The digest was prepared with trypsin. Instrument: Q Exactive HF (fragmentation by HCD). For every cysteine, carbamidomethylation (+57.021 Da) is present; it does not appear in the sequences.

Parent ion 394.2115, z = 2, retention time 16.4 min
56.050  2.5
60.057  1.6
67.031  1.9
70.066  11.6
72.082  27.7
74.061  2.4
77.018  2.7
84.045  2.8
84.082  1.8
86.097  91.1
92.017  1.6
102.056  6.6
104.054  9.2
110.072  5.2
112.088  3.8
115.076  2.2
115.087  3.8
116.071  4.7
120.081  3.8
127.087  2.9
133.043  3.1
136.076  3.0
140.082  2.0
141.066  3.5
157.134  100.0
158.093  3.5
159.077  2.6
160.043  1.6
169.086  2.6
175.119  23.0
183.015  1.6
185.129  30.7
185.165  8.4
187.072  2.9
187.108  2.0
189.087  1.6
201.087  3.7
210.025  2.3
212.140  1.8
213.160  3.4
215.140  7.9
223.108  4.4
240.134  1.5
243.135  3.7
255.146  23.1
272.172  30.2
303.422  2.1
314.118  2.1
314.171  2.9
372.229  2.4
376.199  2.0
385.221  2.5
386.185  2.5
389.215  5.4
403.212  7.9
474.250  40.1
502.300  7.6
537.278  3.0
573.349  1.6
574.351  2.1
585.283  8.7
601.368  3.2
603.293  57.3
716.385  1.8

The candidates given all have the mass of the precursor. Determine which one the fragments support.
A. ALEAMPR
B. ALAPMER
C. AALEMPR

Best fit: A
Matches (b and y ions) = 7 for A, 4 for B and 4 for C.

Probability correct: 99%
Annotated peaks: 70.066 = immonium P, 84.045 = immonium E-H2O, 86.097 = immonium L/I, 102.056 = immonium E, 104.054 = immonium M, 112.088 = immonium R-NH3, 157.134 = a2+, 158.093 = y1-NH3+, 175.119 = y1+, 185.129 = b2+, 201.087 = int EA, 215.140 = int LE-CO, 243.135 = int LE, 255.146 = y2-NH3+, 272.172 = y2+, 314.171 = b3+, 386.185 = y3-NH3+, 403.212 = y3+, 474.250 = y4+, 585.283 = y5-H2O+, 603.293 = y5+